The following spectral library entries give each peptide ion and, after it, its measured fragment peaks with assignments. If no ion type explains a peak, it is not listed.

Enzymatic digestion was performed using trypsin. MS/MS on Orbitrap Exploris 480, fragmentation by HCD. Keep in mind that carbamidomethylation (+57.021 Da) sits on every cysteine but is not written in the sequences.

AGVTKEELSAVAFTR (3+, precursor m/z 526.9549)
494.272 | 100 [y4]
593.342 | 47 [y5]
423.235 | 36 [y3]
751.409 | 29 [y7]
120.081 | 26 [imm. F]
664.377 | 25 [y6]
986.515 | 18 [b10]
715.363 | 18 [b7]
175.119 | 13 [y1]
828.450 | 13 [b8]
101.071 | 12 [a2]
449.234 | 11 [b9-H2O++]
129.066 | 10 [b2]
915.472 | 9 [b9]
228.134 | 9 [b3]
200.140 | 9 [a3]
102.055 | 8 [imm. E]
576.315 | 8 [y5-NH3]
Confidence: 99%